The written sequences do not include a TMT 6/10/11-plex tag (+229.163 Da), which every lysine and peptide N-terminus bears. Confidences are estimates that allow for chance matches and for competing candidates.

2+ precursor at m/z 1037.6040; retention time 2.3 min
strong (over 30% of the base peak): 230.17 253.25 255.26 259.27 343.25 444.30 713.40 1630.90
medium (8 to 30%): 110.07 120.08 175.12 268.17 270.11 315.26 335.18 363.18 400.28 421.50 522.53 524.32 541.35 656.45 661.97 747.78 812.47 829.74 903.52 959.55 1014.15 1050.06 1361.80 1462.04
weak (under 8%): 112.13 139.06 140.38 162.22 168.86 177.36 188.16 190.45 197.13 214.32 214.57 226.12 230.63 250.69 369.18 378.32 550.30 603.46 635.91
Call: LTPGDVFVIPAGHPVAVR
Est. probability: 99%
Modified residues: only the fixed ones; Chemical formula: C94[13C]4H157N24[15N]O24; Calculated mass: 2073.1938 Da; Bond coverage: 9 of 17
Marked peaks: H immonium at 110.07; F immonium at 120.08; y1 at 175.12; internal-PAG at 226.12; intact tag at 230.17; internal-PVA at 268.17; internal-PGD at 270.11; a1 at 315.26; b1 at 343.25; internal-PAGH at 363.18; internal-PGDV at 369.18; b2 at 444.30; y5-NH3 at 524.32; b3 at 541.35; b5 at 713.40; b6 at 812.47; y9 at 903.52; b7 at 959.55; y13 at 1361.80; b14 at 1630.90

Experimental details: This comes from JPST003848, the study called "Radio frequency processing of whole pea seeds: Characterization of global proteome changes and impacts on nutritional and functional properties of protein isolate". Derived from Lathyrus oleraceus subsp. oleraceus. Sample details: material: seed protein isolate. Enzymatic digestion was performed using trypsin. The measurements were made on Q Exactive.